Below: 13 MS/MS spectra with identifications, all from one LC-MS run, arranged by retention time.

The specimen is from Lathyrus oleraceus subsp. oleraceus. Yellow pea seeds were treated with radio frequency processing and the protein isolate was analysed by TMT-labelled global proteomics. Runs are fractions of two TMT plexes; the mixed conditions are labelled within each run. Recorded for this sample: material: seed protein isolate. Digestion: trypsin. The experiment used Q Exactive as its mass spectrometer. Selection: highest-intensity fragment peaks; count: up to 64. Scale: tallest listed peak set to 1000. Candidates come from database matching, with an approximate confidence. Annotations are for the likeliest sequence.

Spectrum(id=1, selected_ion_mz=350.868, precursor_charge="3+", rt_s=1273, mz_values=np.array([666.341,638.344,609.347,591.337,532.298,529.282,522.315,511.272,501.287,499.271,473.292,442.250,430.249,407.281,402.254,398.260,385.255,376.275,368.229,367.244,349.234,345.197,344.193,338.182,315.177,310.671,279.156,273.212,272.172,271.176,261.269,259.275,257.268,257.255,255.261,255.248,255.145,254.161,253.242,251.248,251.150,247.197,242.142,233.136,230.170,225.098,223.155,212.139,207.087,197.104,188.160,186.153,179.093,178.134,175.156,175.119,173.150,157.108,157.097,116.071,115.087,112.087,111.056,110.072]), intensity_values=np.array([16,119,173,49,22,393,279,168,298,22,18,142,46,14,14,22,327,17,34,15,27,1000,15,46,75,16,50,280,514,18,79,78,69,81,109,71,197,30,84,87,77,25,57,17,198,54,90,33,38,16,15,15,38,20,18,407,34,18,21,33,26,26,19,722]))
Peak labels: 175.119 y1 +R, 272.172 y2 +P, 385.255 y3 +L, 522.315 y4 +H, 609.347 y5 +S, 345.197 b1 +[+229.1629]-D, 442.250 b2 +P, 529.282 b3 +S, 666.341 b4 +H, 157.108 y1-H2O, 254.161 y2-H2O, 255.145 y2-NH3, 367.244 y3-H2O, 368.229 y3-NH3, 591.337 y5-H2O, 511.272 b3-H2O, 501.287 a3, 638.344 a4, 197.104 int SH-CO, 207.087 int SH-H2O, 223.155 int HL-CO, 225.098 int SH, 251.150 int HL, 338.182 int SHL, 110.072 imm(H), 112.087 imm(R-NH3), 230.170 whole tag
Best candidate: [+229.1629]-DPSHLPR 99%

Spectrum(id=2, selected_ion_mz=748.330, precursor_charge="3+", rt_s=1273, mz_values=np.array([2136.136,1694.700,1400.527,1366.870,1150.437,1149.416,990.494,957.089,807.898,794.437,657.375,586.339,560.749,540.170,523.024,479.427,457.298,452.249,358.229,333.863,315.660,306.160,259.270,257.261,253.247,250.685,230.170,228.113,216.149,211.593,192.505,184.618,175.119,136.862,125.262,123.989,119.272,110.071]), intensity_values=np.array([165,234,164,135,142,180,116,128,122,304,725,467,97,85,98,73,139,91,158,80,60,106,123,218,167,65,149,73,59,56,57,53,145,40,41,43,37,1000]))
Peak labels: 175.119 y1 +R, 306.160 y2 +M, 1149.416 y9, 358.229 b1 +[+229.1629]-Q, 457.298 b2 +V, 586.339 b3 +E, 657.375 b4 +A, 794.437 b5 +H, 110.071 imm(H), 230.170 whole tag
Best candidate: [+229.1629]-QVEAHHYC[+45.9877]GHQNEEMR 90%

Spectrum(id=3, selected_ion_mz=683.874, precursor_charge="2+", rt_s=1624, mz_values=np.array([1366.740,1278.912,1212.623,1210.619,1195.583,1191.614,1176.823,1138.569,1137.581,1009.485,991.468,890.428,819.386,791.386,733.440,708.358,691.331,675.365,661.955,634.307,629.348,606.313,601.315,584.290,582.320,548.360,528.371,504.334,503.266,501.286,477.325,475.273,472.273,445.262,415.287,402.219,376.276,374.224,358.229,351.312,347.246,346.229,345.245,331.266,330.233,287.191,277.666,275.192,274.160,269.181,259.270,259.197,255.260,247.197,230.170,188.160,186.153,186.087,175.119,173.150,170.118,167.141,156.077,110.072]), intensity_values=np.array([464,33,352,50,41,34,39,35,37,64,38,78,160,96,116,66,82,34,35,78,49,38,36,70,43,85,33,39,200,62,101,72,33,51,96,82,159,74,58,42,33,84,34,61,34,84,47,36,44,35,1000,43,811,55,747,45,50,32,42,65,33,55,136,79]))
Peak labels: 376.276 y1 +K[+229.1629], 477.325 y2 +T, 548.360 y3 +A, 733.440 y5 +GQ, 287.191 b1 +[+229.1629]-G, 374.224 b2 +S, 503.266 b3 +E, 634.307 b4 +M, 691.331 b5 +G, 819.386 b6 +Q, 890.428 b7 +A, 991.468 b8 +T, 259.197 a1, 346.229 a2, 475.273 a3, 606.313 a4, 675.365 precursor-NH3^2, 1366.740 precursor, 230.170 whole tag
Best candidate: [+229.1629]-GSEMGQATK[+229.1629] 99%

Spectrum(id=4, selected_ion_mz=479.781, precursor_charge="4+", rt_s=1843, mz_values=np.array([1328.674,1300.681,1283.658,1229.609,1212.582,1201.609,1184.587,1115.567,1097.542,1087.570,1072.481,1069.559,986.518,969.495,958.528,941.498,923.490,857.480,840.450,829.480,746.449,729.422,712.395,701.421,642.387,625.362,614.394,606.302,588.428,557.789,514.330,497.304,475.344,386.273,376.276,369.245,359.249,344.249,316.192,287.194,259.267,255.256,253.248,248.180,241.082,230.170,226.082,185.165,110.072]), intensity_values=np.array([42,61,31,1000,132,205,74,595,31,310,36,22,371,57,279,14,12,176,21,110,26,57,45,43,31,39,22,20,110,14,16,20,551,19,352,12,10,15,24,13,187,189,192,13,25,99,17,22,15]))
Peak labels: 376.276 y1 +K[+229.1629], 475.344 y2 +V, 588.428 y3 +I, 344.249 y4^2 +V, 386.273 b1 +[+229.1629]-R, 514.330 b2 +Q, 642.387 b3 +Q, 729.422 b4 +S, 857.480 b5 +Q, 986.518 b6 +E, 1115.567 b7 +E, 1229.609 b8 +N, 1328.674 b9 +V, 359.249 y1-NH3, 497.304 b2-NH3, 625.362 b3-NH3, 712.395 b4-NH3, 840.450 b5-NH3, 969.495 b6-NH3, 1212.582 b8-NH3, 606.302 b8-H2O^2, 614.394 a3, 701.421 a4, 829.480 a5, 958.528 a6, 1087.570 a7, 1201.609 a8, 1300.681 a9, 230.170 whole tag
Best candidate: [+229.1629]-RQQSQEENVIVK[+229.1629] 99%

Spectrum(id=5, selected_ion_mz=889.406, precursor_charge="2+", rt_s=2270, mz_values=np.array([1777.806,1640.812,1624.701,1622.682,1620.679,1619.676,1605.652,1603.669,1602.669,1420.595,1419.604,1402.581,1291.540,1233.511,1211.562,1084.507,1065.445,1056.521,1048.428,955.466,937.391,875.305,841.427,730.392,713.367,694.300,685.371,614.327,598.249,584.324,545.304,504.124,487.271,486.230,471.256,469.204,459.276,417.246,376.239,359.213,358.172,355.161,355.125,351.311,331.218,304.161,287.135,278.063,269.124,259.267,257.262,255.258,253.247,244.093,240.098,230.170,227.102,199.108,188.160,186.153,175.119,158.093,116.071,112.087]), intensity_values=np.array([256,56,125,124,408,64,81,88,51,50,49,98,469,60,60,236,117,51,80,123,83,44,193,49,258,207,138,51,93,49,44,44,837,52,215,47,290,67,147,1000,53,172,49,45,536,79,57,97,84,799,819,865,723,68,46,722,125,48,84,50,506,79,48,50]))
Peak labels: 175.119 y1 +R, 304.161 y2 +E, 417.246 y3 +L, 545.304 y4 +Q, 694.300 y5 +C[+45.9877], 937.391 y7 +NE, 1065.445 y8 +Q, 1291.540 y10 +PE, 1419.604 y11 +Q, 359.213 b1 +[+229.1629]-E, 487.271 b2 +Q, 584.324 b3 +P, 713.367 b4 +E, 841.427 b5 +Q, 955.466 b6 +N, 1084.507 b7 +E, 1233.511 b8 +C[+45.9877], 158.093 y1-NH3, 287.135 y2-NH3, 1048.428 y8-NH3, 1402.581 y11-NH3, 331.218 a1, 459.276 a2, 685.371 a4, 1056.521 a7, 1777.806 precursor, 199.108 int PE-CO, 227.102 int PE, 244.093 int NE, 278.063 int C[+45.9877]Q, 355.161 int QPE, 469.204 int PEQN, 598.249 int PEQNE, 112.087 imm(R-NH3), 230.170 whole tag
Best candidate: [+229.1629]-EQPEQNEC[+45.9877]QLER 90%

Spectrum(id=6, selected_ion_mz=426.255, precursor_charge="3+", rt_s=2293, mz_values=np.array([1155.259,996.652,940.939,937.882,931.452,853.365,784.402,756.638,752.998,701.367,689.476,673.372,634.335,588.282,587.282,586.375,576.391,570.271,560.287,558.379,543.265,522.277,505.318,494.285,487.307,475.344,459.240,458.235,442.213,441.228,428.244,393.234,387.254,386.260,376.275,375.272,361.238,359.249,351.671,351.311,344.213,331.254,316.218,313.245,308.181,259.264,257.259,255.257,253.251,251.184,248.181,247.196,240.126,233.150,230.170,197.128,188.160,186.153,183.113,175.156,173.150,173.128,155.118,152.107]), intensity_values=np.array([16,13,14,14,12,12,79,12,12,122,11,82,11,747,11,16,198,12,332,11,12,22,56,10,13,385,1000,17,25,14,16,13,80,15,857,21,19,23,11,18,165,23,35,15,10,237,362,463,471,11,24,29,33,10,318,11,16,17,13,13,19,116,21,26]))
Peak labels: 376.275 y1 +K[+229.1629], 475.344 y2 +V, 576.391 y3 +T, 689.476 y4 +L, 344.213 b1 +[+229.1629]-N, 459.240 b2 +D, 588.282 b3 +E, 701.367 b4 +L, 359.249 y1-NH3, 558.379 y3-H2O, 441.228 b2-H2O, 442.213 b2-NH3, 570.271 b3-H2O, 784.402 b5-H2O, 316.218 a1, 560.287 a3, 673.372 a4, 230.170 whole tag
Best candidate: [+229.1629]-NDELTVK[+229.1629] 99%

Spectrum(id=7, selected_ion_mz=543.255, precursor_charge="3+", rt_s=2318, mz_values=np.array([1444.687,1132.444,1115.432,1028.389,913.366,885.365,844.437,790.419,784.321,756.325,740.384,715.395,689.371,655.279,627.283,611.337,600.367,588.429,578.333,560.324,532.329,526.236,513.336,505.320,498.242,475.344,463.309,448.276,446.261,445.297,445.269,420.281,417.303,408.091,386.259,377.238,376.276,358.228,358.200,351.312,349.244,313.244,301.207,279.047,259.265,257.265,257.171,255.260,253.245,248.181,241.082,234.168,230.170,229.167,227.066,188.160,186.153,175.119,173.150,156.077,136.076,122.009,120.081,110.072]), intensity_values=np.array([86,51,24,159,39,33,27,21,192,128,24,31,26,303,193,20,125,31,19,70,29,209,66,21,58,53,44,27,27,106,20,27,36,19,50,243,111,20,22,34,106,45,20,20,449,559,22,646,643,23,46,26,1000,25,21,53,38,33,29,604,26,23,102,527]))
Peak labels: 156.077 y1 +H, 513.336 y2 +K[+229.1629], 257.171 y2^2, 600.367 y3 +S, 715.395 y4 +D, 358.200 y4^2, 844.437 y5 +E, 377.238 b1 +[+229.1629]-F, 526.236 b2 +C[+45.9877], 655.279 b3 +E, 784.321 b4 +E, 913.366 b5 +E, 1028.389 b6 +D, 1115.432 b7 +S, 349.244 a1, 498.242 a2, 627.283 a3, 756.325 a4, 885.365 a5, 408.091 int C[+45.9877]EE, 560.324 int DSK[+229.1629], 689.371 int EDSK[+229.1629], 110.072 imm(H), 120.081 imm(F), 230.170 whole tag
Best candidate: [+229.1629]-FC[+45.9877]EEEDSK[+229.1629]H 90%

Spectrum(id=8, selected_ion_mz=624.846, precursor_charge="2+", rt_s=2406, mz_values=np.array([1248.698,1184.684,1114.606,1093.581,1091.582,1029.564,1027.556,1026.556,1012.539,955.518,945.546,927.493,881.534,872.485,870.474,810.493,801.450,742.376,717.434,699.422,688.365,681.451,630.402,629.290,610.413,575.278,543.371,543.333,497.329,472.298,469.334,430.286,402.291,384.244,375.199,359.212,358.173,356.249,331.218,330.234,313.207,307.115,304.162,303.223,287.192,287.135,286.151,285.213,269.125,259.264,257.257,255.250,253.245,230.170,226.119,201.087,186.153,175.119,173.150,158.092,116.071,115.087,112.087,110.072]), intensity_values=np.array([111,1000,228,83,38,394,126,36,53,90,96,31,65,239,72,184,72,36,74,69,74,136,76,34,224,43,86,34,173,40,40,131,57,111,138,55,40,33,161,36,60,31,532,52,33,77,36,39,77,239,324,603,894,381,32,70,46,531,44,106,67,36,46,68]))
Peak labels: 175.119 y1 +R, 304.162 y2 +E, 375.199 y3 +A, 575.278 y5 +AE, 688.365 y6 +L, 801.450 y7 +L, 872.485 y8 +A, 158.092 y1-NH3, 286.151 y2-H2O, 287.135 y2-NH3, 358.173 y3-NH3, 384.244 b2-CH4SO, 497.329 b3-CH4SO, 610.413 b4-CH4SO, 681.451 b5-CH4SO, 810.493 b6-CH4SO, 881.534 b7-CH4SO, 112.087 imm(R-NH3), 230.170 whole tag
Best candidate: [+229.1629]-M[+15.9949]ALLAEAER 99%

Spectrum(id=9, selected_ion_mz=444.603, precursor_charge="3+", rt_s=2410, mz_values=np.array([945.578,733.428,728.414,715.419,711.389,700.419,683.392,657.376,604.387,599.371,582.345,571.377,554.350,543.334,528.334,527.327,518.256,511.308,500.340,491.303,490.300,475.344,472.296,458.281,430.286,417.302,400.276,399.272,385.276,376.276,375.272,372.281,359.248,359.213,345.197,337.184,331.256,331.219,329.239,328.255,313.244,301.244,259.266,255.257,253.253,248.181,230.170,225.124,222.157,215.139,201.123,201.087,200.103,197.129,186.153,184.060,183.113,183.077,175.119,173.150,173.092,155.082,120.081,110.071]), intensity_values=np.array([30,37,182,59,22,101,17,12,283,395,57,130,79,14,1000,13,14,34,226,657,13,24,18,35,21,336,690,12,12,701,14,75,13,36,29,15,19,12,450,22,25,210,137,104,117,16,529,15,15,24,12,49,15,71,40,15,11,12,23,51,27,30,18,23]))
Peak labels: 376.276 y1 +K[+229.1629], 491.303 y2 +D, 604.387 y3 +L, 733.428 y4 +E, 329.239 b1 +[+229.1629]-V, 400.276 b2 +A, 528.334 b3 +Q, 599.371 b4 +A, 728.414 b5 +E, 359.248 y1-NH3, 715.419 y4-H2O, 511.308 b3-NH3, 582.345 b4-NH3, 711.389 b5-NH3, 301.244 a1, 372.281 a2, 500.340 a3, 571.377 a4, 700.419 a5, 173.092 int AE-CO, 183.077 int AE-H2O, 200.103 int AQ, 201.087 int AE, 230.170 whole tag
Best candidate: [+229.1629]-VAQAELDK[+229.1629] 99%

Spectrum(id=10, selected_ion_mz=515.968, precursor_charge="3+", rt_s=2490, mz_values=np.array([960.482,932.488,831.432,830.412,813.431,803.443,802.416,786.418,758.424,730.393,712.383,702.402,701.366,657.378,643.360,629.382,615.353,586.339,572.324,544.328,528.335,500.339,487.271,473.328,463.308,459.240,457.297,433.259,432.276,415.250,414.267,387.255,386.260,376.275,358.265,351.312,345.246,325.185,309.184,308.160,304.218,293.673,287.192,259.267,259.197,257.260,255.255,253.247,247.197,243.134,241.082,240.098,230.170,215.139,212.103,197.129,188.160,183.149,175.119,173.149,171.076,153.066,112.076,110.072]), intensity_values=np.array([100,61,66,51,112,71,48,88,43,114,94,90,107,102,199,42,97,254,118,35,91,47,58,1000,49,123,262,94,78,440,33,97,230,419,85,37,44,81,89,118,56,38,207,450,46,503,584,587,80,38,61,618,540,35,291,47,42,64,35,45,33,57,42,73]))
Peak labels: 376.275 y1 +K[+229.1629], 473.328 y2 +P, 287.192 b1 +[+229.1629]-G, 386.260 b2 +V, 457.297 b3 +A, 586.339 b4 +E, 643.360 b5 +G, 730.393 b6 +S, 960.482 b8 +TE, 712.383 b6-H2O, 813.431 b7-H2O, 259.197 a1, 358.265 a2, 702.402 a6, 932.488 a8, 230.170 whole tag
Best candidate: [+229.1629]-GVAEGSTEIPK[+229.1629] 99%

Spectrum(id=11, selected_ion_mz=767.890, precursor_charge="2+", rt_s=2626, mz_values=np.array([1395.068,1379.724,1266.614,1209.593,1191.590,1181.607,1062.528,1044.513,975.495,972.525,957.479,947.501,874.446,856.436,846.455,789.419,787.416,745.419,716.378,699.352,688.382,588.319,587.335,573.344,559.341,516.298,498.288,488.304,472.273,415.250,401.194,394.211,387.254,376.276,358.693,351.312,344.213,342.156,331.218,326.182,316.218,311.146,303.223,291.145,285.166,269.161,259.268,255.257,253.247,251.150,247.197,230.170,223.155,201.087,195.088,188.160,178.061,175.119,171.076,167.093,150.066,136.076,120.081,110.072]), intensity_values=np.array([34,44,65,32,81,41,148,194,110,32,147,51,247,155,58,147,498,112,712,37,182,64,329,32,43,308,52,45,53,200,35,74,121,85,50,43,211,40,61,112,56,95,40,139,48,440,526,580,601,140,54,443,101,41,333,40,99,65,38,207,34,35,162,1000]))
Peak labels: 269.161 y2 +HL, 326.182 y3 +G, 344.213 b1 +[+229.1629]-N, 415.250 b2 +A, 516.298 b3 +T, 587.335 b4 +A, 716.378 b5 +E, 787.416 b6 +A, 874.446 b7 +S, 975.495 b8 +T, 1062.528 b9 +S, 1209.593 b10 +F, 1266.614 b11 +G, 251.150 y2-H2O, 401.194 y8-H2O^2, 498.288 b3-H2O, 699.352 b5-NH3, 856.436 b7-H2O, 957.479 b8-H2O, 1044.513 b9-H2O, 1191.590 b10-H2O, 316.218 a1, 387.254 a2, 488.304 a3, 559.341 a4, 688.382 a5, 846.455 a7, 947.501 a8, 1181.607 a10, 167.093 int GH-CO, 195.088 int GH, 201.087 int AE, 342.156 int FGH, 110.072 imm(H), 120.081 imm(F), 230.170 whole tag
Best candidate: [+229.1629]-NATAEASTSFGHL 99%

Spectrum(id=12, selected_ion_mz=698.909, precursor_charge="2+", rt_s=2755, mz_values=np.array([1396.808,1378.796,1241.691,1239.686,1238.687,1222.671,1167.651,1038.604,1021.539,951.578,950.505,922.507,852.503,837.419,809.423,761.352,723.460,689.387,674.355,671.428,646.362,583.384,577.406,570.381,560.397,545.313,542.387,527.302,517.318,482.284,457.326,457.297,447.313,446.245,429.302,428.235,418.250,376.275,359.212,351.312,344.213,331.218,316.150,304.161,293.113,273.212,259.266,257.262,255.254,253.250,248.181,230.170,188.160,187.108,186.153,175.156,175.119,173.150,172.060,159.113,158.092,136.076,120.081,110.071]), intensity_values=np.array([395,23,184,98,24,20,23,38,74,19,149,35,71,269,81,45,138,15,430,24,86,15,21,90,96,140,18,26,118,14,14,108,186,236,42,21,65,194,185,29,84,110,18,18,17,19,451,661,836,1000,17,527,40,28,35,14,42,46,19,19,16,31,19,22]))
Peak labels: 376.275 y1 +K[+229.1629], 447.313 y2 +A, 560.397 y3 +L, 723.460 y4 +Y, 852.503 y5 +E, 951.578 y6 +V, 1038.604 y7 +S, 359.212 b1 +[+229.1629]-E, 446.245 b2 +S, 545.313 b3 +V, 674.355 b4 +E, 837.419 b5 +Y, 950.505 b6 +L, 1021.539 b7 +A, 429.302 y2-H2O, 542.387 y3-H2O, 428.235 b2-H2O, 527.302 b3-H2O, 331.218 a1, 418.250 a2, 517.318 a3, 646.362 a4, 809.423 a5, 922.507 a6, 1396.808 precursor, 316.150 int SVE, 136.076 imm(Y), 230.170 whole tag
Best candidate: [+229.1629]-ESVEYLAK[+229.1629] 99%

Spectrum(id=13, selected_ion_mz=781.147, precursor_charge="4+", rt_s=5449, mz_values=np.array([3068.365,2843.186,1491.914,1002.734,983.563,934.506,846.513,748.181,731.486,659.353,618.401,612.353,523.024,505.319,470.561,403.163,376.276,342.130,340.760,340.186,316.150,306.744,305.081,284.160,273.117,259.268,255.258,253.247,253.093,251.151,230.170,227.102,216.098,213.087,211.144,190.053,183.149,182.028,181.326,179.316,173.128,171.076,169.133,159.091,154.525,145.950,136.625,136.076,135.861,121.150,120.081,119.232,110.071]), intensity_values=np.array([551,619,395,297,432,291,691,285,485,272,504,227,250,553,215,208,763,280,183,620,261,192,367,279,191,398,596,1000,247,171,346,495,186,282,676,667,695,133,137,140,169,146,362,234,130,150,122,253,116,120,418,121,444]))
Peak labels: 376.276 y1 +K[+229.1629], 505.319 y2 +E, 618.401 y3 +I, 731.486 y4 +L, 846.513 y5 +D, 983.563 y6 +H, 190.053 b1 +[+42.0106]-M[+15.9949], 305.081 b2 +D, 273.117 int GNT, 284.160 int PVS, 316.150 int VSE, 340.186 int PEI, 342.130 int DPE, 403.163 int SEW, 110.071 imm(H), 159.091 imm(W), 230.170 whole tag
Best candidate: [+42.0106]-M[+15.9949]DPVSEWGNTPLVTVDPEIHDLIEK[+229.1629] 90%